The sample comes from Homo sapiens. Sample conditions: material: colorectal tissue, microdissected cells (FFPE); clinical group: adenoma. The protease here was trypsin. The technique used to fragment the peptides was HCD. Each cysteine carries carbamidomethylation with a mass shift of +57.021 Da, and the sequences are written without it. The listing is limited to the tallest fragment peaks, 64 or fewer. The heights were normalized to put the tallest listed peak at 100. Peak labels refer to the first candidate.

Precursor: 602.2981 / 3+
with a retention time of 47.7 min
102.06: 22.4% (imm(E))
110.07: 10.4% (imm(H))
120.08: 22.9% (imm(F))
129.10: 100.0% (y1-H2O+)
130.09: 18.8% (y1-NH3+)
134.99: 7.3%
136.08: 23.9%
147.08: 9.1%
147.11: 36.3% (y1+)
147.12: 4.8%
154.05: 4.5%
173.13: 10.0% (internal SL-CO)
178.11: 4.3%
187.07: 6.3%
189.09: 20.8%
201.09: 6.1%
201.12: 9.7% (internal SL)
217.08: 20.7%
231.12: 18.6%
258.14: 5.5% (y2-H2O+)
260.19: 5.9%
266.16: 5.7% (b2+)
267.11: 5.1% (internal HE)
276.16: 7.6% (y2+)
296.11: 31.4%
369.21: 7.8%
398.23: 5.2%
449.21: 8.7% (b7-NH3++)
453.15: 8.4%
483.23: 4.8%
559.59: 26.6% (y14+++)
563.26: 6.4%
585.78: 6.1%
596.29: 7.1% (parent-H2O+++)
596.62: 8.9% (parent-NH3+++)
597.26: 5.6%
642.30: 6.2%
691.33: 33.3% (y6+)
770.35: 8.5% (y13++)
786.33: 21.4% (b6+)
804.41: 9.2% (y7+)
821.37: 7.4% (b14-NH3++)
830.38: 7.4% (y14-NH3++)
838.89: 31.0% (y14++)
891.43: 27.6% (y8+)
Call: KHEDFEKSLSAQEEK
Confidence: 99%
Other contenders: n/a
Modifications: none; Elemental formula: C77H121N21O29; Matched intensity: 68%; Organism: Homo sapiens; Order taken from the database: E3-E6, S10-E13